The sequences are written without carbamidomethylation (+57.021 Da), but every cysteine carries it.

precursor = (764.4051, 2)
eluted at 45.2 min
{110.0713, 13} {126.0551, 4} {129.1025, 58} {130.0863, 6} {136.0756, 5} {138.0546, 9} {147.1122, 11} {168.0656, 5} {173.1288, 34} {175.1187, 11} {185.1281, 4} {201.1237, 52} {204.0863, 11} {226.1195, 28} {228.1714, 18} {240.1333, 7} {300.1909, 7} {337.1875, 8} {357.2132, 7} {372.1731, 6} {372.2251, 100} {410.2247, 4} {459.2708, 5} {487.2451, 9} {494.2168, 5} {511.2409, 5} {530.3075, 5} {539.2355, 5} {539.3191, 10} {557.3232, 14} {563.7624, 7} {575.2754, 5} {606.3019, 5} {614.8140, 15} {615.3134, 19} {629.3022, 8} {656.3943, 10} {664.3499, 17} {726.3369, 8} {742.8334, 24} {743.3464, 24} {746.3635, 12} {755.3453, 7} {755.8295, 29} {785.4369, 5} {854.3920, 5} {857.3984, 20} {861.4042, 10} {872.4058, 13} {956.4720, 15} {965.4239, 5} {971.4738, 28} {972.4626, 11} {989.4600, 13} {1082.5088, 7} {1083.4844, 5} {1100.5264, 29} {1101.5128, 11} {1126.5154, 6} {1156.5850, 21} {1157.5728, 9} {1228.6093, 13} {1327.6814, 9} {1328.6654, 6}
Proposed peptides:
#1 TVVKEVEQGADPQK (prob. 99%)
Mods: none
Monoisotopic mass: 1526.7940 Da
Precursor mass error: +1.1 ppm
Bond coverage: 10 of 13
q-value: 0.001
Specificity: one end was not made by the enzyme
Order taken from the database: T1-V2, G9-A10, P12-Q13
What each peak is:
  129.10 y(1)-H2O+
  130.09 y(1)-NH3+
  147.11 y(1)+
  173.13 a(2)+
  201.12 b(2)+
  226.12 int PQ
  228.17 int VK
  300.19 b(3)+
  357.21 int VKE
  372.23 y(3)+
  487.25 y(4)+
  539.32 b(5)-H2O+
  557.32 b(5)+
  606.30 y(11)-NH3++
  614.81 y(11)++
  615.31 y(6)+
  656.39 b(6)+
  664.35 y(12)++
  726.34 y(7)-NH3+
  785.44 b(7)+
  854.39 y(8)-H2O+
  872.41 y(8)+
  971.47 y(9)+
  1082.51 y(10)-H2O+
  1083.48 y(10)-NH3+
  1100.53 y(10)+
  1156.59 b(11)+
  1228.61 y(11)+
  1327.68 y(12)+

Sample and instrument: Origin (species): Dreissena rostriformis bugensis. Experimental condition: material: digestive gland. Proteins were cut into peptides with trypsin. The measurements were made on Q Exactive HF-X.